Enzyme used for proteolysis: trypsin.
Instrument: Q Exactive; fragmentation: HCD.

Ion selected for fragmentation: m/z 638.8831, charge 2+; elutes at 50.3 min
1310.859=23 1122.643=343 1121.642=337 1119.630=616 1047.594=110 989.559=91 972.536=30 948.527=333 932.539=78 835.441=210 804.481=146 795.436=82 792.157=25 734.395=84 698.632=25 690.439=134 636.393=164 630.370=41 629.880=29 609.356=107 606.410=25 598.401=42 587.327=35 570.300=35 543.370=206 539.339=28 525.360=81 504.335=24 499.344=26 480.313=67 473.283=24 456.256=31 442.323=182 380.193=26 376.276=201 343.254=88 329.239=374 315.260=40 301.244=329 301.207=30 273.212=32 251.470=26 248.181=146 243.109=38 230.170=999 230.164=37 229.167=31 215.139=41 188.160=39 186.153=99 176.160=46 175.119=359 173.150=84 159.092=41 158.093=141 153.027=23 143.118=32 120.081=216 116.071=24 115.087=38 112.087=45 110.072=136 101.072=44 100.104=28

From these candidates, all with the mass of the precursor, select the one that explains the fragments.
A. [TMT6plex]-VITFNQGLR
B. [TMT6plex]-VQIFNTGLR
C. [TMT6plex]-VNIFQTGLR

A fits best.

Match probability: 99%
Fragment annotation: 175.119 (y1); 473.283 (y4); 587.327 (y5); 734.395 (y6); 835.441 (y7); 948.527 (y8); 329.239 (b1); 442.323 (b2); 543.370 (b3); 690.439 (b4); 804.481 (b5); 932.539 (b6); 989.559 (b7); 158.093 (y1-NH3); 456.256 (y4-NH3); 570.300 (y5-NH3); 525.360 (b3-H2O); 972.536 (b7-NH3); 301.244 (a1); 629.880 (p-H2O++); 630.370 (p-NH3++); 215.139 (internal IT); 243.109 (internal NQ); 101.072 (imm(Q)); 112.087 (imm(R-NH3)); 120.081 (imm(F)); 230.170 (cleaved tag)